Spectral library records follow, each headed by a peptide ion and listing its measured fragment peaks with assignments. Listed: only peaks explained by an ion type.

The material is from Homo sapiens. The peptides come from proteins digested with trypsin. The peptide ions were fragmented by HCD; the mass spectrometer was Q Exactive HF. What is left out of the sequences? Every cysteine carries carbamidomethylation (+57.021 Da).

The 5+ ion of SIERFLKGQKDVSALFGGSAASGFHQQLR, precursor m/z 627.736
658.3294,999 [y13++];836.9734,659 [b15++];780.4316,593 [b14++];731.8660,377 [y14++];522.2729,374 [y9++];
629.8197,322 [y12++];972.5039,300 [y8];885.4740,255 [y7];486.7542,245 [y8++];681.3800,243 [y5];
557.7927,243 [y10++];601.3105,187 [y11++];544.3196,177 [y4];1043.5443,157 [y9];649.3260,146 [y13-H2O++];
746.4207,135 [b6];910.5059,103 [b16++];701.3931,82 [b12++];771.4294,81 [b14-H2O++];416.2621,68 [y3];
745.4131,60 [b13++ iso1];271.1779,60 [y2-NH3];520.9580,58 [b14+++ iso1];341.1941,58 [y5++];288.2039,56 [y2];
722.8636,52 [y14-H2O++];651.8600,52 [b11++];744.9124,51 [b13++];273.1200,51 [internal GGSA];488.5793,50 [y14+++ iso1];
939.0182,48 [b17++];1059.5951,48 [b9];642.8599,47 [b11-H2O++];433.2170,42 [internal ERF];633.3367,42 [b5];
520.6283,41 [b14+++];486.2673,41 [b4];488.2466,39 [y14+++];718.4275,32 [a6]
Match probability: 0.99